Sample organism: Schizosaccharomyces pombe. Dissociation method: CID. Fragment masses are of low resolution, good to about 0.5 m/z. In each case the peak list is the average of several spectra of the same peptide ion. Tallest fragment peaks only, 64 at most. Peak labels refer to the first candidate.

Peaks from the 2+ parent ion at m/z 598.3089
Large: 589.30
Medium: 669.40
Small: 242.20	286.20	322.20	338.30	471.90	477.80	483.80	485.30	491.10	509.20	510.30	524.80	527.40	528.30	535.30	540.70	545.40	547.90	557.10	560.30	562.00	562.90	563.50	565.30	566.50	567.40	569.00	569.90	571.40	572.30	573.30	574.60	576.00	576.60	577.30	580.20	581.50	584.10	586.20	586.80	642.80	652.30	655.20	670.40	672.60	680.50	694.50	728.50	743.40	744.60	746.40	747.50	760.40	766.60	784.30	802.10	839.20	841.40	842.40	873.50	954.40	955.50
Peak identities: precursor-H2O 2+ (589.30), y5 (669.40), y7 (841.40), y8 2+ (477.80), y8 (954.40), b5-NH3 (510.30), b5-H2O (509.20), y5 isotope (670.40), y6 (784.30), y2 (322.20), b5 (527.40), y7 isotope (842.40), y8 isotope (955.50)
Putative peptide: QIIGDPSYFR
Chance of being right: 0.99
Chemical formula: C55H82N14O16
Theoretical neutral mass: 1194.6033 Da
Bonds covered: 5 of 9